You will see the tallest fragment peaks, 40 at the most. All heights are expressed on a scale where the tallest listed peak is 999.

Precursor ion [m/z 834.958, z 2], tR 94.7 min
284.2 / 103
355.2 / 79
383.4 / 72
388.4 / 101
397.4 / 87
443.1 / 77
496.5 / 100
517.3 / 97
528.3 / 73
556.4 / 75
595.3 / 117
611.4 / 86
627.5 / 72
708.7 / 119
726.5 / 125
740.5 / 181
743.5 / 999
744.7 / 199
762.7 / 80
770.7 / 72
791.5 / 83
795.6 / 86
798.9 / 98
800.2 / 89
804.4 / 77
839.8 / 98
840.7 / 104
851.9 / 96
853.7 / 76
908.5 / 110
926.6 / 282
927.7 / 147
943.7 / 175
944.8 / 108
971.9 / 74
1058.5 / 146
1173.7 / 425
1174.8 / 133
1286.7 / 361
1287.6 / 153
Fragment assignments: 388.4 = y4 | 517.3 = y5 +E | 743.5 = y7 +PE | 943.7 = y9 +LS | 1058.5 = y10 +D | 1173.7 = y11 +D | 1286.7 = y12 +L | 284.2 = b3 +VLA | 383.4 = b4 +V | 496.5 = b5 +L | 611.4 = b6 +D | 726.5 = b7 +D | 839.8 = b8 +L | 926.6 = b9 +S | 708.7 = b7-H2O | 908.5 = b9-H2O | 355.2 = a4 | 744.7 = y7 M+1 | 927.7 = b9 M+1 | 944.8 = y9 M+1 | 1174.8 = y11 M+1 | 1287.6 = y12 M+1
Best candidate: VLAVLDDLSPEELGAK - 99%
Mods: none
Formula: C74H125N17O26
Bond coverage: 9 of 15
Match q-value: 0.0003
From protein: glycine--tRNA ligase (LOC123170395, A0A3B6TJ13)
Order taken from the database: V1-A3, P10-E11, L13-K16

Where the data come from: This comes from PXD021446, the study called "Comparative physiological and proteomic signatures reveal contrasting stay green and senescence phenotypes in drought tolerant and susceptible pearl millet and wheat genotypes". Species in the dataset: Triticum aestivum and [Pennisetum] glaucum subsp. monodii. The sample: extract: total protein, SDS-PAGE pre-fractionated, in-gel tryptic digest. Proteins were proteolysed with trypsin. Data were collected with CID fragmentation on LTQ Orbitrap Elite. MS2 resolution: low (0.5 m/z tolerance).